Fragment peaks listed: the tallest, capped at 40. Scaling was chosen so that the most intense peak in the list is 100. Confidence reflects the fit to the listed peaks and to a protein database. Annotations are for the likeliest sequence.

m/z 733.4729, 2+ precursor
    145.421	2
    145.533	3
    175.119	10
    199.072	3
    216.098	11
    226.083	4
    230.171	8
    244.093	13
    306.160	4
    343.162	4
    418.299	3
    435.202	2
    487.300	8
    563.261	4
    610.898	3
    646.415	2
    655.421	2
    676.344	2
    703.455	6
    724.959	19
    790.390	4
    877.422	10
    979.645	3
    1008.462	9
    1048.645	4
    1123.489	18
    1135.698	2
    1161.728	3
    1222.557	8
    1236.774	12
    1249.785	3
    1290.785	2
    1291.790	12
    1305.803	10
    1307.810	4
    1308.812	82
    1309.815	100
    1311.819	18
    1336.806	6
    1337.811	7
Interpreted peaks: 175.119 (y1), 418.299 (b1), 487.300 (y4), 610.898 (b5²⁺), 646.415 (b6²⁺), 724.959 (precursor-NH3²⁺), 979.645 (b3), 1048.645 (y6)
Assignment: (tmtpro)-IK(tmtpro)ELQAR
Chance of being right: 0.45
Not ruled out: (tmtpro)-LK(tmtpro)ELQAR [0.45]
The sequence fits with Ile and with Leu.
Neutral mass: 1464.931 Da

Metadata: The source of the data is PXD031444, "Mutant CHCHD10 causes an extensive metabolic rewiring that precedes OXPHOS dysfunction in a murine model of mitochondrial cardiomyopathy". Species: Mus musculus. Sample conditions: material: heart. Digestion protease: trypsin. The instrument was Orbitrap Fusion Lumos, and the fragmentation method was HCD.